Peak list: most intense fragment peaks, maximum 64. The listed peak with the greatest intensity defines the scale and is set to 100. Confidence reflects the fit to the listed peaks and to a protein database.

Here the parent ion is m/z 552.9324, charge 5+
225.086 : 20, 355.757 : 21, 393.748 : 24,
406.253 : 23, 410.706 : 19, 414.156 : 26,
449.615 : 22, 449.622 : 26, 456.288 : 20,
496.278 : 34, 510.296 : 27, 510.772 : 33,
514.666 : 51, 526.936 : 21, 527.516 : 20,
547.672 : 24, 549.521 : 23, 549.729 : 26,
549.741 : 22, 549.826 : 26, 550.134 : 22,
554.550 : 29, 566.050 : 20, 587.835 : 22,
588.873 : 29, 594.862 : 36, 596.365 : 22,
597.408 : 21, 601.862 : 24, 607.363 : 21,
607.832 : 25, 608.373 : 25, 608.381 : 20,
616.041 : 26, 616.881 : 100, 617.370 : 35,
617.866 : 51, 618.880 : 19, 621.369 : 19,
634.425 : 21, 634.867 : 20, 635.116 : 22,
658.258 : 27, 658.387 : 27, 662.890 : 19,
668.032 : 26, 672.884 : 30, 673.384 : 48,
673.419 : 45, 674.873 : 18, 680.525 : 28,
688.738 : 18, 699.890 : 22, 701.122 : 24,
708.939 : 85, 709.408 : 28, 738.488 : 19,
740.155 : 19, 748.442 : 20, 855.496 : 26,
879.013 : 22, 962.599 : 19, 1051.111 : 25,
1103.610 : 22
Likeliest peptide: ILKRNLYSDLQALGSKVKAQKKKM [very likely]
PTMs: none
Monoisotopic mass: 2759.6208 Da
Explained intensity: 28%
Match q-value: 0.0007
Protein's organism: Mus musculus
Neutral mass: 2759.626 Da
Stretches of unproven order: I1-L6, Y7-D9, L10-Q11, G14-K21, K22-M24
Interpreted peaks: 406.253: y3, 510.296: b13+++, 549.521: prec-NH3^5, 608.373: y11-NH3++, 608.381: b5-NH3, 616.881: y11++, 672.884: b11++, 673.384: b11++ 13C, 673.419: y12++, 699.890: b12-NH3++, 708.939: y13++, 738.488: b6, 1103.610: b9

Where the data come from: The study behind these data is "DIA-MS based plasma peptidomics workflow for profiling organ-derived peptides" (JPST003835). The sample under study is from Mus musculus. Sample conditions: material: liver; extract: endogenous peptide extract. The workflow contained no protease digestion step. Mass spectrometer used: timsTOF HT.